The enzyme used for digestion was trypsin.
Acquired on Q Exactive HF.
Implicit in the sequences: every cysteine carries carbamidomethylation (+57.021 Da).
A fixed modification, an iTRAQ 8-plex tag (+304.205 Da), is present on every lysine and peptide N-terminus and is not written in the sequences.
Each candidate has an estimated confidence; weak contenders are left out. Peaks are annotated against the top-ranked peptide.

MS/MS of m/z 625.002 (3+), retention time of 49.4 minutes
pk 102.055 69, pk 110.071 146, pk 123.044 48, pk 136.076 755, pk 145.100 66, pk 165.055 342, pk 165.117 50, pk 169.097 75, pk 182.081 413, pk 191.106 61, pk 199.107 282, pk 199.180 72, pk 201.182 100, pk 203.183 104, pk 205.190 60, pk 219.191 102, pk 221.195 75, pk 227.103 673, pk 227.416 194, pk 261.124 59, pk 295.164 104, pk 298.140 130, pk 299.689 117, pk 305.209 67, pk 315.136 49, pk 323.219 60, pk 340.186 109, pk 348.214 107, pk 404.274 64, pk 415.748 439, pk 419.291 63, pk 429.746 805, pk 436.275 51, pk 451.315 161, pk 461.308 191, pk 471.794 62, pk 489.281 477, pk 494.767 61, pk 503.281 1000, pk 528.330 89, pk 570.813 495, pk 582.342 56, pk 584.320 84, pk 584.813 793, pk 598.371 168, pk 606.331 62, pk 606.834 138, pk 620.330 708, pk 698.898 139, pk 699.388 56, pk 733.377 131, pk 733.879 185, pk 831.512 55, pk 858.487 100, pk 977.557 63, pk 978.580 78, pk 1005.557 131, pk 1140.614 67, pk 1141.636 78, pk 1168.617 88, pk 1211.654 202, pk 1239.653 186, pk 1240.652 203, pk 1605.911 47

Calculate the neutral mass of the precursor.
Applying (m/z − 1.00728) × 3 yields 1871.984 Da.

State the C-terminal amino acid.
Y, that is, tyrosine.

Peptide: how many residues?
Length: 12 residues.

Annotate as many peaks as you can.
b5++ 503.281; b4++ 429.746; b6++ 584.813; immonium Y 136.076; b7++ 620.330; PE internal 227.103; y1 182.081; PE-CO internal 199.107; b7 M+1 1240.652; a7 1211.654; b1 461.308; b7 1239.653; b9++ M+1 733.879; b2 598.371; immonium H 110.071; b9++ 733.377; b5 1005.557; APE internal 298.140; b2++ 299.689; PEL internal 340.186; b3++ 348.214; y2 295.164; b4 858.487; b6 1168.617; AP internal 169.097; immonium E 102.055; a6 1140.614; a5 977.557; b5-NH3++ 494.767; PY internal 261.124

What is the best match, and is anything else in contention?
#1 RHPYFYAPELLY [confident, 99%]

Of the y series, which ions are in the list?
y1 and y2.

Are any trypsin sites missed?
1 missed, following R1.

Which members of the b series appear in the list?
b1, b2, b3, b4, b5, b6, b7 and b9.

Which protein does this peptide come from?
Albumin (ALB, P02769, Bos taurus), residues 168 to 179; number of other genes with the same peptide: 3.